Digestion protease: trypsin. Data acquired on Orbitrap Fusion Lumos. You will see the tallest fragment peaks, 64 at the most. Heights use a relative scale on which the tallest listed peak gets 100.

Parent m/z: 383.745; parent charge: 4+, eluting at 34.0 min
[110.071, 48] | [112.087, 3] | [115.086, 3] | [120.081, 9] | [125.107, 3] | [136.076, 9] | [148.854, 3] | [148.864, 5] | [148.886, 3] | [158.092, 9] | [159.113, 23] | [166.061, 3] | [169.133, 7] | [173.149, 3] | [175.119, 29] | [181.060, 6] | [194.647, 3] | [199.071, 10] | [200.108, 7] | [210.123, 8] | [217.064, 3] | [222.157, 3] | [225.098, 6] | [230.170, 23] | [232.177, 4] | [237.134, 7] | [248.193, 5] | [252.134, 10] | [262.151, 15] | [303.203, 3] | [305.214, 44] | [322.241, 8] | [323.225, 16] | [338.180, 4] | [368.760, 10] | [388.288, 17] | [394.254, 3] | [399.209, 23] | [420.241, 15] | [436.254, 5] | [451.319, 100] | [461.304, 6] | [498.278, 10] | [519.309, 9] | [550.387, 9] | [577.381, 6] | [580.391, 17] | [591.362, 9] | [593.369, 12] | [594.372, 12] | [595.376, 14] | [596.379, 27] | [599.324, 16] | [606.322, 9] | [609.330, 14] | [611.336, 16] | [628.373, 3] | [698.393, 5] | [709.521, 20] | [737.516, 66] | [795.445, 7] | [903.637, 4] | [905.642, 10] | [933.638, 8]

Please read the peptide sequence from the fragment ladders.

Precursor m/z 383.745 at 4+ works out to 1530.951 Da neutral mass.

With water plus a proton (19.018) as the starting point, the y ladder from the C-terminus reads:
y1 175.119: +156.101 = R
y2 262.151: +87.032 = S
y3 399.209: +137.058 = H
y4 498.278: +99.069 = V
y5 599.324: +101.046 = T
y6 698.393: +99.069 = V
y7 795.445: +97.052 = P
Spacing between the final y ion and MH+: 736.51 = K(+304.21) with the terminal +304.21

b ladder (N-terminus first), start = proton (1.007):
b1 737.516: +736.509 = K(+304.21) with the terminal +304.21
b3 933.638: +196.122 = a gap consistent with P + V

The matching sequence is [+304.2071]-K[+304.2071]PVTVHSR, which has a calculated mass of 1530.949 Da.

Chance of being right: 99%
Peak identities: immonium H at 110.07 | immonium R-17 at 112.09 | y1-17 at 158.09 | y1 at 175.12 | y3(2+) at 200.11 | y2 at 262.15 | intact tag at 305.21 | internal-TVH at 338.18 | y3 at 399.21 | y4 at 498.28 | y5 at 599.32 | y6 at 698.39 | a1 at 709.52 | b1 at 737.52 | y7 at 795.45 | a3 at 905.64 | b3 at 933.64